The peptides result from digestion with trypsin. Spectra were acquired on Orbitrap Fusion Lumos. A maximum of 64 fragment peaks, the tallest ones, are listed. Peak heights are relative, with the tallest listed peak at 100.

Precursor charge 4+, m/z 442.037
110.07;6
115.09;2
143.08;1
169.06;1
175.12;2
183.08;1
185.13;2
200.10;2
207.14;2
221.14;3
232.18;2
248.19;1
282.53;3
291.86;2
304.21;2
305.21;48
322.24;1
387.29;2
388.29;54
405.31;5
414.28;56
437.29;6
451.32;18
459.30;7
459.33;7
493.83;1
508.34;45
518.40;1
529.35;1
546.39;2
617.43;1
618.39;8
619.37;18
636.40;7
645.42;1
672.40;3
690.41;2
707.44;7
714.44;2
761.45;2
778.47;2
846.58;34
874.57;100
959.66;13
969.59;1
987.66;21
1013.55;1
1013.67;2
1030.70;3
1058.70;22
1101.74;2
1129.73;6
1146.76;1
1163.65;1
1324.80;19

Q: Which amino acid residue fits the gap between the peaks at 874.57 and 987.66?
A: The gap amounts to 113.09; the matching residue is leucine or isoleucine (L/I) at residue mass 113.08.

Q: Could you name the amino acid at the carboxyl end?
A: K (lysine).

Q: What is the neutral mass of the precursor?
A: 1764.119 Da, where the mass equals 4 times (m/z − 1.00728).

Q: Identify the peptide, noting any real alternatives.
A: (+304.21)-HK(+304.21)LAAQGK(+304.21)
Estimated confidence: confident, 99%

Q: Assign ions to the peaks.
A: H immonium = 110.07 | int. AA-CO = 115.09 | int. AA = 143.08 | int. LA = 185.13 | int. AQ = 200.10 | whole tag = 305.21 | a1 = 414.28 | y1 = 451.32 | y2 = 508.34 | int. K(+304.21)L-CO = 518.40 | int. K(+304.21)L = 546.39 | int. K(+304.21)LA = 617.43 | y3-H2O = 618.39 | y3-NH3 = 619.37 | y3 = 636.40 | y4-NH3 = 690.41 | y4 = 707.44 | y5-NH3 = 761.45 | y5 = 778.47 | a2 = 846.58 | b2 = 874.57 | a3 = 959.66 | b3 = 987.66 | a4 = 1030.70 | b4 = 1058.70 | a5 = 1101.74 | b5 = 1129.73

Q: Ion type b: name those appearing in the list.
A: b2, b3, b4 and b5.

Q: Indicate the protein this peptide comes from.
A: Glycine amidinotransferase, mitochondrial (Gatm, Q9D964), residues 236 to 243.

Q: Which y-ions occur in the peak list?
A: y1, y2, y3, y4 and y5.

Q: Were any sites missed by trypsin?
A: 1: after K2.